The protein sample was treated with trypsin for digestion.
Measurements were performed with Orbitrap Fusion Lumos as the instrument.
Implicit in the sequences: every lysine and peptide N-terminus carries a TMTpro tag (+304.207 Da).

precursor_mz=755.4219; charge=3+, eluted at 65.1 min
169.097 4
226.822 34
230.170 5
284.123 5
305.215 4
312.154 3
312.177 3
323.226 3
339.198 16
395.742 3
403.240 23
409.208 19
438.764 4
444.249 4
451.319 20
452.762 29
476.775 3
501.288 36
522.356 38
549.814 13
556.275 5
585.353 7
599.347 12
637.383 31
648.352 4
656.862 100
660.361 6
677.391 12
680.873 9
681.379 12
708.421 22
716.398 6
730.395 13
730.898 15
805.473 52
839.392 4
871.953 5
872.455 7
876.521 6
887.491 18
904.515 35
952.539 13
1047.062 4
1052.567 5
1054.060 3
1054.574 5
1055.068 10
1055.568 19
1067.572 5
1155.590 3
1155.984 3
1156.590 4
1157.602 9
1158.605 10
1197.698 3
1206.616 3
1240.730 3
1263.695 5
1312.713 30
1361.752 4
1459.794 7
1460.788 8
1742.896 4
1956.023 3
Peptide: RTDLNPPVDFPADAK
Confidence: 99%
Competing matches: none
Calculated mass: 2263.2458 Da
Error: -0.8 ppm
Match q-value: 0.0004
Labelled peaks:
169.097 4 internal-PA
226.822 34 ?
230.170 5 ?
284.123 5 internal-PAD
305.215 4 cleaved tag
312.154 3 internal-PVD
312.177 3 ?
323.226 3 ?
339.198 16 b3²⁺
395.742 3 b4²⁺
403.240 23 y5²⁺
409.208 19 internal-PPVD
438.764 4 ?
444.249 4 b5-NH3²⁺
451.319 20 y1
452.762 29 b5²⁺
476.775 3 y6²⁺
501.288 36 b6²⁺
522.356 38 y2
549.814 13 b7²⁺
556.275 5 internal-PPVDF
585.353 7 ?
599.347 12 b8²⁺
637.383 31 y3
648.352 4 b9-NH3²⁺
656.862 100 b9²⁺
660.361 6 b3-NH3
677.391 12 b3
680.873 9 y10²⁺
681.379 12 y10²⁺+i
708.421 22 y4
716.398 6 ?
730.395 13 b10²⁺
730.898 15 b10²⁺+i
805.473 52 y5
839.392 4 ?
871.953 5 b13²⁺
872.455 7 b13²⁺+i
876.521 6 a5
887.491 18 b5-NH3
904.515 35 b5
952.539 13 y6
1047.062 4 ?
1052.567 5 ?
1054.060 3 ?
1054.574 5 ?
1055.068 10 ?
1055.568 19 ?
1067.572 5 y7
1155.590 3 ?
1155.984 3 ?
1156.590 4 ?
1157.602 9 ?
1158.605 10 ?
1197.698 3 b8
1206.616 3 ?
1240.730 3 ?
1263.695 5 y9
1312.713 30 b9
1361.752 4 ?
1459.794 7 b10
1460.788 8 b10+i
1742.896 4 b13
1956.023 3 ?